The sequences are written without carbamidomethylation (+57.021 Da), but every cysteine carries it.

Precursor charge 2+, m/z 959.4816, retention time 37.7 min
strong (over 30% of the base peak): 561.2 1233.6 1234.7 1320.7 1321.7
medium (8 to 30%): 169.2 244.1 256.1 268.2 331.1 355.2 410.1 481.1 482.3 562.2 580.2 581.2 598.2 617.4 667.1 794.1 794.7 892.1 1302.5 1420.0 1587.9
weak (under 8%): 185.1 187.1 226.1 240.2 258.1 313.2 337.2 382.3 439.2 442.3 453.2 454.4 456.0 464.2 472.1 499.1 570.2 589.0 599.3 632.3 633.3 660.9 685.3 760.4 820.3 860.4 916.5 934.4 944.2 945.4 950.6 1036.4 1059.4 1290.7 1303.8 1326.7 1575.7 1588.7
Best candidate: ENSPAVSPTTNSTAPFGLK
Assignment confidence: 0.99
Modified residues: none | Chemical formula: C83H132N22O30 | From protein: Leucine-rich repeat and calponin homology domain-containing protein 1 (LRCH1, Q9Y2L9) | Protein positions: 530-548 | Organism: Homo sapiens | Measured neutral mass: 1916.949 Da | Order taken from the database: E1-N2, P4-A5, P8-T10, N11-T13, F16-K19
Peak identities: 1233.6 [y12] | 1320.7 [y13] | 561.2 [y5] | 1321.7 [y13+i] | 1234.7 [y12+i] | 481.1 [b5-H2O] | 410.1 [b4-H2O] | 581.2 [b6-NH3] | 794.7 [y16²⁺] | 580.2 [b6-H2O] | 598.2 [b6] | 1587.9 [y16] | 244.1 [b2] | 562.2 [y5+i] | 617.4 [y12²⁺] | 331.1 [b3] | 226.1 [b2-H2O] | 313.2 [b3-H2O] | 934.4 [y9] | 685.3 [b7] | 464.2 [y4] | 950.6 [prec-H2O²⁺] | 632.3 [y6] | 499.1 [b5] | 660.9 [y13²⁺] | 570.2 [a6] | 916.5 [y9-H2O]

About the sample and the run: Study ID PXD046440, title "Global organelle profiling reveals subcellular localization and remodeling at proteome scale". The study covers Homo sapiens and Human coronavirus OC43. The study maps the subcellular location of human proteins by immuno-capture of organelles and subcellular structures from HEK293 cells carrying CRISPR-introduced endogenous tags, followed by mass spectrometry. It also profiles how protein localization changes after infection with coronavirus OC43. A centrifugation-based nuclear/organelle/cytosol fractionation complements the immunoprecipitations. Enzyme used for proteolysis: trypsin. The mass spectrometer used was Orbitrap Fusion Lumos, with HCD as the fragmentation method. Fragment tolerance: 0.5 m/z.